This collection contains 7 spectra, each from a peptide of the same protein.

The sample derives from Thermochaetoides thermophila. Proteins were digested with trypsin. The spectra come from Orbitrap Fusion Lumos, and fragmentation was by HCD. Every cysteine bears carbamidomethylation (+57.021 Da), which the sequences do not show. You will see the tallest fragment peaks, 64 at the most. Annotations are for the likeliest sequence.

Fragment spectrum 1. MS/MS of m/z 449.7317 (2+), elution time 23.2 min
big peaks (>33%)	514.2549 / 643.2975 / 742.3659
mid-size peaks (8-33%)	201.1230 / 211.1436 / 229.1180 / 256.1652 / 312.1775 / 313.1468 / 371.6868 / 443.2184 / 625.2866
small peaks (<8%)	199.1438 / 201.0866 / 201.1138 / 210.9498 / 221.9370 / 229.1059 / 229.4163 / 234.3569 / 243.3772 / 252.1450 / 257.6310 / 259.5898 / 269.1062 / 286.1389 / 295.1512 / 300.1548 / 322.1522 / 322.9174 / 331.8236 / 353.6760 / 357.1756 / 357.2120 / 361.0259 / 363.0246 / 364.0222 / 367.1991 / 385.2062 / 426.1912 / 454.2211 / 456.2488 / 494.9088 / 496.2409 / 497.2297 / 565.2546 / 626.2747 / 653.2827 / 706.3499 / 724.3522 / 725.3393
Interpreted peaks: [(312.1775, "y(2) +HR"), (443.2184, "y(3) +M"), (514.2549, "y(4) +A"), (257.6310, "y(4)^2"), (643.2975, "y(5) +E"), (322.1522, "y(5)^2"), (742.3659, "y(6) +V"), (371.6868, "y(6)^2"), (256.1652, "b(3) +GVV"), (385.2062, "b(4) +E"), (456.2488, "b(5) +A"), (295.1512, "y(2)-17"), (426.1912, "y(3)-17"), (496.2409, "y(4)-18"), (497.2297, "y(4)-17"), (625.2866, "y(5)-18"), (626.2747, "y(5)-17"), (313.1468, "y(5)-18^2"), (725.3393, "y(6)-17"), (367.1991, "b(4)-18"), (357.2120, "a(4)"), (199.1438, "int(VV)"), (201.0866, "int(EA)"), (201.1230, "int(VE-28)"), (229.1180, "int(VE)"), (269.1062, "int(MH)"), (300.1548, "int(VEA)")]
Candidate: GVVEAMHR
Conf.: 99%

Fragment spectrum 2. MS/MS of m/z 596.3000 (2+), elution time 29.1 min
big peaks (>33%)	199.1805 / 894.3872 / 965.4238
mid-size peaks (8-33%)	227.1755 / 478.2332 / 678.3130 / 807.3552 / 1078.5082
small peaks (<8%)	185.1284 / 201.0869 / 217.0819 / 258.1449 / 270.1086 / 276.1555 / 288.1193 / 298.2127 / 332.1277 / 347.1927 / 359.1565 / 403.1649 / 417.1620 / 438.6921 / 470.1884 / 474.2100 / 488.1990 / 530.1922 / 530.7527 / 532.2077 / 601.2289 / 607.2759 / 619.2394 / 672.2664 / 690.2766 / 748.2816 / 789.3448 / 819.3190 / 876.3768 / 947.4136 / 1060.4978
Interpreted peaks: [(276.1555, "y(2) +EK"), (347.1927, "y(3) +A"), (478.2332, "y(4) +M"), (607.2759, "y(5) +E"), (678.3130, "y(6) +A"), (807.3552, "y(7) +E"), (894.3872, "y(8) +S"), (965.4238, "y(9) +A"), (1078.5082, "y(10) +L"), (227.1755, "b(2) +IL"), (298.2127, "b(3) +A"), (258.1449, "y(2)-18"), (789.3448, "y(7)-18"), (876.3768, "y(8)-18"), (438.6921, "y(8)-18^2"), (947.4136, "y(9)-18"), (474.2100, "y(9)-18^2"), (1060.4978, "y(10)-18"), (530.7527, "y(10)-18^2"), (199.1805, "a(2)"), (185.1284, "int(LA)"), (201.0869, "int(EA)"), (217.0819, "int(SE)"), (270.1086, "int(ASE-18)"), (288.1193, "int(ASE)"), (332.1277, "int(AEM)"), (359.1565, "int(ASEA)"), (403.1649, "int(AEMA)"), (417.1620, "int(SEAE)")]
Candidate: ILASEAEMAEK
Conf.: 99%

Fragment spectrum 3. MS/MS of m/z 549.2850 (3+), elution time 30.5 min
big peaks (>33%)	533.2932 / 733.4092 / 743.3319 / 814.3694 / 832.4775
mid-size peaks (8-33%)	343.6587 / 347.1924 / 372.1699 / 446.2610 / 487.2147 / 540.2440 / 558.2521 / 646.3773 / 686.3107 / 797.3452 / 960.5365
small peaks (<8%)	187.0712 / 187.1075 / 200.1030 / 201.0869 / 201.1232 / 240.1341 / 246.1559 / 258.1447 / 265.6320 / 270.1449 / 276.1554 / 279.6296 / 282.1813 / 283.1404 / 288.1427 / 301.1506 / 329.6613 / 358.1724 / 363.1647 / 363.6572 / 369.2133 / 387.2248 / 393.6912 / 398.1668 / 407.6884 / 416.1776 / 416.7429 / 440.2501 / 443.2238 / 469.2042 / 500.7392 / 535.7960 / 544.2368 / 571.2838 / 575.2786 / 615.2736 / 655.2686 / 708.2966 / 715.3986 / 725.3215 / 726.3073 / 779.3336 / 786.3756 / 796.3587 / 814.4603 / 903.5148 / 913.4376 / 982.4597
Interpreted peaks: [(276.1554, "y(2) +EK"), (347.1924, "y(3) +A"), (446.2610, "y(4) +V"), (533.2932, "y(5) +S"), (646.3773, "y(6) +L"), (733.4092, "y(7) +S"), (832.4775, "y(8) +V"), (416.7429, "y(8)^2"), (903.5148, "y(9) +A"), (960.5365, "y(10) +G"), (301.1506, "b(3) +DGK"), (416.1776, "b(4) +D"), (487.2147, "b(5) +A"), (558.2521, "b(6) +A"), (279.6296, "b(6)^2"), (686.3107, "b(7) +Q"), (343.6587, "b(7)^2"), (743.3319, "b(8) +G"), (372.1699, "b(8)^2"), (814.3694, "b(9) +A"), (407.6884, "b(9)^2"), (913.4376, "b(10) +V"), (500.7392, "b(11)^2 +S"), (258.1447, "y(2)-18"), (715.3986, "y(7)-18"), (814.4603, "y(8)-18"), (535.7960, "y(11)-18^2"), (283.1404, "b(3)-18"), (398.1668, "b(4)-18"), (469.2042, "b(5)-18"), (540.2440, "b(6)-18"), (725.3215, "b(8)-18"), (726.3073, "b(8)-17"), (363.1647, "b(8)-18^2"), (363.6572, "b(8)-17^2"), (796.3587, "b(9)-18"), (797.3452, "b(9)-17"), (982.4597, "b(11)-18"), (786.3756, "a(9)"), (187.0712, "int(DA)"), (187.1075, "int(VS)"), (200.1030, "int(AQ)"), (201.0869, "int(AE)"), (201.1232, "int(SL)"), (387.2248, "int(VSLS)")]
Candidate: DGKDAAQGAVSLSVAEK
Conf.: 99%

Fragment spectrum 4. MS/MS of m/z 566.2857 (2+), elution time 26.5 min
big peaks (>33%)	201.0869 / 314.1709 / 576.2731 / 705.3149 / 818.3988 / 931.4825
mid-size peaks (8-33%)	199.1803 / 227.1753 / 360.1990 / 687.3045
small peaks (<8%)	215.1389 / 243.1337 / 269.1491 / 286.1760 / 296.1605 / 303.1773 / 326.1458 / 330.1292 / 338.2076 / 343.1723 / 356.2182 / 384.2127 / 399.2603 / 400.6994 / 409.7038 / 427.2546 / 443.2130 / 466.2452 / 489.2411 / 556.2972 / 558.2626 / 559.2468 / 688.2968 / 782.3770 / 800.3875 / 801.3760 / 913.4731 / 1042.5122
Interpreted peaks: [(303.1773, "y(2) +QR"), (360.1990, "y(3) +G"), (489.2411, "y(4) +E"), (576.2731, "y(5) +S"), (705.3149, "y(6) +E"), (818.3988, "y(7) +L"), (409.7038, "y(7)^2"), (931.4825, "y(8) +I"), (466.2452, "y(8)^2"), (201.0869, "b(2) +AE"), (314.1709, "b(3) +I"), (427.2546, "b(4) +L"), (556.2972, "b(5) +E"), (343.1723, "y(3)-17"), (558.2626, "y(5)-18"), (559.2468, "y(5)-17"), (687.3045, "y(6)-18"), (800.3875, "y(7)-18"), (801.3760, "y(7)-17"), (400.6994, "y(7)-18^2"), (913.4731, "y(8)-18"), (1042.5122, "y(9)-18"), (296.1605, "b(3)-18"), (286.1760, "a(3)"), (399.2603, "a(4)"), (199.1803, "int(IL-28)"), (215.1389, "int(EI-28)"), (227.1753, "int(IL)"), (243.1337, "int(EI)"), (338.2076, "int(EIL-18)"), (356.2182, "int(EIL)")]
Candidate: AEILESEGQR
Conf.: 99%

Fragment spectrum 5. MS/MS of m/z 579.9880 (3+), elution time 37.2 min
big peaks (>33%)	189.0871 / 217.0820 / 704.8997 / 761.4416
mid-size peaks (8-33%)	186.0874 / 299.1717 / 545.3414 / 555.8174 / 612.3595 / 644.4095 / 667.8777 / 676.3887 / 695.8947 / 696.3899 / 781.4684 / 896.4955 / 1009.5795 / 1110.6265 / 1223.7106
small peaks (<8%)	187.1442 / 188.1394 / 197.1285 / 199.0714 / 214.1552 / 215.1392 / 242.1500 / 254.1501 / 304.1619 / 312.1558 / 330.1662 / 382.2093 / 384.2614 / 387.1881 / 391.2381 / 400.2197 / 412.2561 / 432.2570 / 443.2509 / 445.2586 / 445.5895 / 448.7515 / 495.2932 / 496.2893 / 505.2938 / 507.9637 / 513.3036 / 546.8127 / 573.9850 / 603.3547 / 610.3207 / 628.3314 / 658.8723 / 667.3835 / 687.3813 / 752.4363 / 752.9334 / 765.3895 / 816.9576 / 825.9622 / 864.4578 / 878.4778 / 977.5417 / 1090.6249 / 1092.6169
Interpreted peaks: [(304.1619, "y(2) +ER"), (432.2570, "y(3) +K"), (545.3414, "y(4) +L"), (644.4095, "y(5) +V"), (781.4684, "y(6) +H"), (391.2381, "y(6)^2"), (896.4955, "y(7) +D"), (448.7515, "y(7)^2"), (1009.5795, "y(8) +L"), (505.2938, "y(8)^2"), (1110.6265, "y(9) +T"), (555.8174, "y(9)^2"), (1223.7106, "y(10) +L"), (612.3595, "y(10)^2"), (676.3887, "y(11)^2 +Q"), (704.8997, "y(12)^2 +G"), (761.4416, "y(13)^2 +I"), (507.9637, "y(13)^3"), (825.9622, "y(14)^2 +E"), (217.0820, "b(2) +SE"), (330.1662, "b(3) +I"), (387.1881, "b(4) +G"), (628.3314, "b(6) +QL"), (878.4778, "y(7)-18"), (496.2893, "y(8)-18^2"), (1092.6169, "y(9)-18"), (546.8127, "y(9)-18^2"), (603.3547, "y(10)-18^2"), (667.3835, "y(11)-18^2"), (667.8777, "y(11)-17^2"), (695.8947, "y(12)-18^2"), (696.3899, "y(12)-17^2"), (752.4363, "y(13)-18^2"), (752.9334, "y(13)-17^2"), (816.9576, "y(14)-18^2"), (199.0714, "b(2)-18"), (312.1558, "b(3)-18"), (610.3207, "b(6)-18"), (189.0871, "a(2)"), (573.9850, "precursor-18^3"), (186.0874, "int(GQ)"), (187.1442, "int(LT-28)"), (197.1285, "int(LT-18)"), (214.1552, "int(QL-28)"), (215.1392, "int(LT)"), (242.1500, "int(QL)"), (299.1717, "int(IGQ)"), (400.2197, "int(GQLT)"), (412.2561, "int(IGQL)"), (443.2509, "int(LTLD)")]
Candidate: SEIGQLTLDHVLKER
Conf.: 99%

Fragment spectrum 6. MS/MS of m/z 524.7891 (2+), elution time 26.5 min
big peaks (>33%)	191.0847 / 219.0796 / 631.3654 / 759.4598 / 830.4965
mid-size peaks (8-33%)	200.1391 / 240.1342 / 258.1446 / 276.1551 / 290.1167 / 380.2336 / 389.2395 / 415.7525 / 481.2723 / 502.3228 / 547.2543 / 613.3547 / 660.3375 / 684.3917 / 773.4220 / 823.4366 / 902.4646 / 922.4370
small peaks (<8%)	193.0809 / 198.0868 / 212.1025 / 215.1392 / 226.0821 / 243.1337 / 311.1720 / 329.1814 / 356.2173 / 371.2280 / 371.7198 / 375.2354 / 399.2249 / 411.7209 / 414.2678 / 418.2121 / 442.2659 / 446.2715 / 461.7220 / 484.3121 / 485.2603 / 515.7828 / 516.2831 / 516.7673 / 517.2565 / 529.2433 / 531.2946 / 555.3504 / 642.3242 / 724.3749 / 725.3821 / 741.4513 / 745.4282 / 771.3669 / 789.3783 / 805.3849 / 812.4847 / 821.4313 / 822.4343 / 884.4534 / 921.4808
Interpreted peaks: [(276.1551, "y(2) +EK"), (389.2395, "y(3) +L"), (502.3228, "y(4) +I"), (631.3654, "y(5) +E"), (759.4598, "y(6) +K"), (380.2336, "y(6)^2"), (830.4965, "y(7) +A"), (415.7525, "y(7)^2"), (481.2723, "y(8)^2 +M"), (219.0796, "b(2) +SM"), (290.1167, "b(3) +A"), (418.2121, "b(4) +K"), (547.2543, "b(5) +E"), (660.3375, "b(6) +I"), (773.4220, "b(7) +L"), (902.4646, "b(8) +E"), (258.1446, "y(2)-18"), (371.2280, "y(3)-18"), (484.3121, "y(4)-18"), (613.3547, "y(5)-18"), (741.4513, "y(6)-18"), (371.7198, "y(6)-17^2"), (812.4847, "y(7)-18"), (529.2433, "b(5)-18"), (642.3242, "b(6)-18"), (884.4534, "b(8)-18"), (191.0847, "a(2)"), (745.4282, "a(7)"), (515.7828, "precursor-18^2"), (200.1391, "int(AK)"), (215.1392, "int(EI-28)"), (243.1337, "int(EI)"), (311.1720, "int(AKE-18)"), (329.1814, "int(AKE)"), (356.2173, "int(EIL)"), (442.2659, "int(AKEI)"), (485.2603, "int(EILE)")]
Candidate: SMAKEILEK
Conf.: 99%

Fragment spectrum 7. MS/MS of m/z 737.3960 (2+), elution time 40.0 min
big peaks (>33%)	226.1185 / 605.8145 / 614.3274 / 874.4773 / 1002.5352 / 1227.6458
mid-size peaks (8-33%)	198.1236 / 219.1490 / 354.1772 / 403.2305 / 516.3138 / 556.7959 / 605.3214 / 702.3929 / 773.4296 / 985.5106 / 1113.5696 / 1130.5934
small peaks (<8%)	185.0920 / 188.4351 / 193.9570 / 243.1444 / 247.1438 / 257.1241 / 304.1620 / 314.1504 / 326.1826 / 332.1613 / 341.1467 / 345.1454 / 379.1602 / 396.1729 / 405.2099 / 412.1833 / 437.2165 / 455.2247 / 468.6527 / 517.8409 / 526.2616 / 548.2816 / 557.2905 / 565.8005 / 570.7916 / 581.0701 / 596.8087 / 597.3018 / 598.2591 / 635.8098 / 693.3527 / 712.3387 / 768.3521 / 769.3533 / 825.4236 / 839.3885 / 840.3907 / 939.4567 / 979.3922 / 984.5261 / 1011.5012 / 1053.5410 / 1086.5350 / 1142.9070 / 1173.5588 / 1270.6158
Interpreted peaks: [(304.1620, "y(2) +ER"), (403.2305, "y(3) +V"), (516.3138, "y(4) +I"), (702.3929, "y(5) +W"), (773.4296, "y(6) +A"), (874.4773, "y(7) +T"), (1002.5352, "y(8) +Q"), (1130.5934, "y(9) +Q"), (565.8005, "y(9)^2"), (1227.6458, "y(10) +P"), (614.3274, "y(10)^2"), (247.1438, "b(2) +FV"), (984.5261, "y(8)-18"), (985.5106, "y(8)-17"), (1113.5696, "y(9)-17"), (556.7959, "y(9)-18^2"), (557.2905, "y(9)-17^2"), (605.3214, "y(10)-18^2"), (605.8145, "y(10)-17^2"), (326.1826, "b(3)-18"), (455.2247, "b(4)-17"), (1053.5410, "b(9)-18"), (219.1490, "a(2)"), (198.1236, "int(PQ-28)"), (226.1185, "int(PQ)"), (257.1241, "int(QQ)"), (354.1772, "int(PQQ)"), (526.2616, "int(PQQTA)"), (712.3387, "int(PQQTAW)")]
Candidate: FVPQQTAWIVER
Conf.: 99%

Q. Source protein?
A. Prohibitin-like protein (CTHT_0041710, G0SAB8, Chaetomium thermophilum).

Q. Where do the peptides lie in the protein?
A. FVPQQTAWIVER (92-103), SEIGQLTLDHVLKER (188-202), GVVEAMHR (237-244), AEILESEGQR (254-263), ILASEAEMAEK (278-288), DGKDAAQGAVSLSVAEK (319-335), SMAKEILEK (380-388).

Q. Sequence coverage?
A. 19% coverage, from 82 of 421 residues.